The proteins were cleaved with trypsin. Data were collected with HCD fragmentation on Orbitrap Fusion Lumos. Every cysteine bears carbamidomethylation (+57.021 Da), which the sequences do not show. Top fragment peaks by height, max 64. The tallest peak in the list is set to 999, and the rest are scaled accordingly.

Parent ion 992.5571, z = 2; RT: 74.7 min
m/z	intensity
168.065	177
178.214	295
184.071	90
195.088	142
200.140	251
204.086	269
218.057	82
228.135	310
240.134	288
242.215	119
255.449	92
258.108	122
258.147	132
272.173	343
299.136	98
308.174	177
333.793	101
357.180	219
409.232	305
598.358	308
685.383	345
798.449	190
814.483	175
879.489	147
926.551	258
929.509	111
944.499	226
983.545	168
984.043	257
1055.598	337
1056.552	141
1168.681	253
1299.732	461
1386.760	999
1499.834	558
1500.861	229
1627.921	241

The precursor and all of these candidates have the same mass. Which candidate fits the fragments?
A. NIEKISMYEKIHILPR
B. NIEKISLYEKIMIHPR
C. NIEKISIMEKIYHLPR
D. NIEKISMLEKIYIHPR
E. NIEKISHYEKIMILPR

Candidate D. Count of matched b and y ions: 11 for A, 11 for B, 14 for C, 16 for D and 10 for E.

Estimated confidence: 99%
Ions assigned:
mz,ion
272.173,y2
409.232,y3
798.449,y6
926.551,y7
1055.598,y8
1168.681,y9
1386.760,y11
1499.834,y12
1627.921,y13
814.483,y13^2
228.135,b2
357.180,b3
598.358,b5
685.383,b6
929.509,b8
1299.732,b11
200.140,a2
983.545,prec-H2O^2
984.043,prec-NH3^2
240.134,internal-EK-H2O
258.147,internal-EK